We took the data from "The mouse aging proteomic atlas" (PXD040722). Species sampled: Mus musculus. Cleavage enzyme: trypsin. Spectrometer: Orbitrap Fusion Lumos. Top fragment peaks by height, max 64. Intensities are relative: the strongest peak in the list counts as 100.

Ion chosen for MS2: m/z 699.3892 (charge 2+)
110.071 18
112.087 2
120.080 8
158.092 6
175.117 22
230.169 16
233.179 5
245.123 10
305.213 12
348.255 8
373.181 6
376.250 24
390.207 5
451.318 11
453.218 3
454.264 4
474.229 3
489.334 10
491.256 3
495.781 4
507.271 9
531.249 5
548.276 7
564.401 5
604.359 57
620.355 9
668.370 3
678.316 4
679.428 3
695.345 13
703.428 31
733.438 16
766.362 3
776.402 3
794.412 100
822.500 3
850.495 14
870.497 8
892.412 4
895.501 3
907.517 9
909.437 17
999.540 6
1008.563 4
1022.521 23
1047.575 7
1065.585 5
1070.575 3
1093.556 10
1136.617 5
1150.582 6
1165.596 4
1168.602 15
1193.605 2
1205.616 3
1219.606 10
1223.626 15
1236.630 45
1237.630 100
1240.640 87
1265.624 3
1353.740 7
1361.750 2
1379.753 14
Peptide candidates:
1. (+304.21)-ALDVFGTGASR (very strong, 99%)
Precursor mass error: +0.2 ppm; Cleavages seen: 10 of 10; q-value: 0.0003; Protein: Transmembrane protein 135 (Tmem135, Q9CYV5); Protein positions: 423-433; Organism: Mus musculus; Neutral mass: 1396.764 Da; Residues whose order the peaks leave open: none
Labelled peaks:
imm R-NH3 112.087
imm F 120.080
y1-NH3 158.092
y1 175.117
y2-NH3 245.123
tag ion 305.213
a1 348.255
y4-NH3 373.181
b1 376.250
y4 390.207
y5-NH3 474.229
b2 489.334
y5 491.256
y6-NH3 531.249
y6 548.276
b3 604.359
y7-NH3 678.316
y7 695.345
b4 703.428
y8-H2O 776.402
y8 794.412
a5 822.500
b5 850.495
y9-NH3 892.412
b6 907.517
y9 909.437
b7 1008.563
y10 1022.521
b8-H2O 1047.575
b8 1065.585
b9 1136.617